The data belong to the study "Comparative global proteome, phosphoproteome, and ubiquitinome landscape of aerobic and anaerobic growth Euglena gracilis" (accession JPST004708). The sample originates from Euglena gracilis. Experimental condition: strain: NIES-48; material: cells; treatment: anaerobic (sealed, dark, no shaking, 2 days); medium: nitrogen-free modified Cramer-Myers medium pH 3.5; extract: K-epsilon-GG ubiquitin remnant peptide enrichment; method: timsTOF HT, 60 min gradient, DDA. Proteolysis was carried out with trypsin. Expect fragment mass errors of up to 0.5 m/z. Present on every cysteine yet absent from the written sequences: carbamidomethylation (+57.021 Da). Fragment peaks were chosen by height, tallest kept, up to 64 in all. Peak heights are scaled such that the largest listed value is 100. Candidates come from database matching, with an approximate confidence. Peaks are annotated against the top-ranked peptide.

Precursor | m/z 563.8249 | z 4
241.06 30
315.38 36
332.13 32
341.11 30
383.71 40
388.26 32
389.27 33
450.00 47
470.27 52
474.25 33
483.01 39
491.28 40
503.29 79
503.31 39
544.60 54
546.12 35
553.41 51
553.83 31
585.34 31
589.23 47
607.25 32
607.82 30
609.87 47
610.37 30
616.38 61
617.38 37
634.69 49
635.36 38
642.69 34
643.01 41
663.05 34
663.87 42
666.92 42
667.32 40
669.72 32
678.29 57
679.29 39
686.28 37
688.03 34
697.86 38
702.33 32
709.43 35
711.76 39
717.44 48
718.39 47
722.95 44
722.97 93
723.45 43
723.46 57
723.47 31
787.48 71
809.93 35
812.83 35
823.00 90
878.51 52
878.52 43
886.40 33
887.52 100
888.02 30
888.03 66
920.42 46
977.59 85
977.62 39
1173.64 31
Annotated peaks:
* 388.26 = y3 +LKK
* 503.29 = y4 +D
* 616.38 = y5 +I
* 977.59 = y8 +FTI
* 553.41 = y9^2 +K
* 609.87 = y10^2 +L
* 666.92 = y11^2 +L
* 722.97 = y12^2 +L
* 787.48 = y13^2 +E
* 823.00 = y14^2 +A
* 887.52 = y15^2 +E
* 607.25 = b5
* 678.29 = b6 +A
* 920.42 = b8 +EL
Hits:
1. TFTQEAELLLKFTIIDLKK isolated at M+1, 90%
Modifications: none
Formula: C106H175N23O30
Intensity explained: 31%
Bonds covered: 11 of 18
Stretches of unproven order: T1-Q4, F12-I14, L17-K19